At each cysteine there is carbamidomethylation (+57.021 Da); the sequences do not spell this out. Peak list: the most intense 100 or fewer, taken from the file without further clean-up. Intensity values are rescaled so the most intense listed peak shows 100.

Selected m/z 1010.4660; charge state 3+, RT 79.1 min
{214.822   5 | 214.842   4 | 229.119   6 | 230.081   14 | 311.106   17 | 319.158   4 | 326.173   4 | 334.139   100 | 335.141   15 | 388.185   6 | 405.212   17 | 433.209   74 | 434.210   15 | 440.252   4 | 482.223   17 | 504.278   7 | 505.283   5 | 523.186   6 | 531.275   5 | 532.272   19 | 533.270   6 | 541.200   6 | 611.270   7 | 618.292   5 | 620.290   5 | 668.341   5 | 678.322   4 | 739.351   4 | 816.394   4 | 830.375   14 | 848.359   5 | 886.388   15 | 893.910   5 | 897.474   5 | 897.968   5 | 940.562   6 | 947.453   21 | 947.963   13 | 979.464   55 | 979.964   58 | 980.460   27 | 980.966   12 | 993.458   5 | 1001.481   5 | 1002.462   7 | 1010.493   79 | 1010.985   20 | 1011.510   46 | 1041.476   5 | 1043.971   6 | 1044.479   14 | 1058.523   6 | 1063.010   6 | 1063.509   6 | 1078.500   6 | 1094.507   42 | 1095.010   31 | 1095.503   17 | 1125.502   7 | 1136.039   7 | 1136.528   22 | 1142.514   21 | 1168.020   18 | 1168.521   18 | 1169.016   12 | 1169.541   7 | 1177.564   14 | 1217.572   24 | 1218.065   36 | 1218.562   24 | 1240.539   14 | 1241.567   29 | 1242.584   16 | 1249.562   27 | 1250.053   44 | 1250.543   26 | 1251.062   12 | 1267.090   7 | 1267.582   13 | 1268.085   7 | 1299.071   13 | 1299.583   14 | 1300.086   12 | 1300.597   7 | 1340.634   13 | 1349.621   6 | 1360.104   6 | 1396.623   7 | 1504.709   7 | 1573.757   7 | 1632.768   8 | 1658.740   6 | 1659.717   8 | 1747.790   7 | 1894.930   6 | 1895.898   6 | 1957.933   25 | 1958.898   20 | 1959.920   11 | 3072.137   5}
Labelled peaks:
- 319.16: y3
- 482.22: y4
- 611.27: y5
- 739.35: y6
- 886.39: y7
- 1142.51: y9
- 1241.57: y10
- 1340.63: y11
- 1632.77: y13
- 1747.79: y14
- 1957.93: y16
- 979.46: y16²⁺
- 1043.97: y17²⁺
- 1094.51: y18²⁺
- 1168.02: y19²⁺
- 1249.56: y20²⁺
- 1299.07: y21²⁺
- 334.14: b3
- 433.21: b4
- 532.27: b5
- 1169.54: b10
- 1125.50: y9-NH3
- 1240.54: y20-H2O²⁺
- 1267.09: y21-CH4SO²⁺
- 405.21: a4
- 504.28: a5
- 229.12: int EV
- 311.11: int YM[Oxidation]
- 326.17: int PID
- 335.14: b3 M+1
- 434.21: b4 M+1
- 979.96: y16²⁺ M+1
- 980.46: y16²⁺ M+2
- 980.97: y16²⁺ M+3
- 1044.48: y17²⁺ M+1
- 1095.01: y18²⁺ M+1
- 1095.50: y18²⁺ M+2
- 1168.52: y19²⁺ M+1
- 1169.02: y19²⁺ M+2
- 1250.05: y20²⁺ M+1
- 1267.58: y21-CH4SO²⁺ M+1
- 1268.09: y21-CH4SO²⁺ M+2
- 1299.58: y21²⁺ M+1
- 1300.09: y21²⁺ M+2
- 1300.60: y21²⁺ M+3
Top hit: GFEVVYM[Oxidation]TEPIDEYVVQQM[Oxidation]KEYDGK
Assignment confidence: 0.99
Modified residues: oxidation on M7 and oxidation on M19; Theoretical neutral mass: 3028.3722 Da; Mass error: +1.3 ppm; Share of listed intensity explained: 59%; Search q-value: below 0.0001; Observed mass: 3028.376 Da; Stretches of unproven order: G1-E3, E13-Y14, D23-K25

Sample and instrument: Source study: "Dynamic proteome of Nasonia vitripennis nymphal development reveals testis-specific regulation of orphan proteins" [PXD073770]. Origin (species): Nasonia vitripennis. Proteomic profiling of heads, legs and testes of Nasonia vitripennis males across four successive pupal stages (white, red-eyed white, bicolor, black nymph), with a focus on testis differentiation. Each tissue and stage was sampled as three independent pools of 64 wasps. Proteins were cut into peptides with trypsin. MS/MS acquired on Q Exactive HF.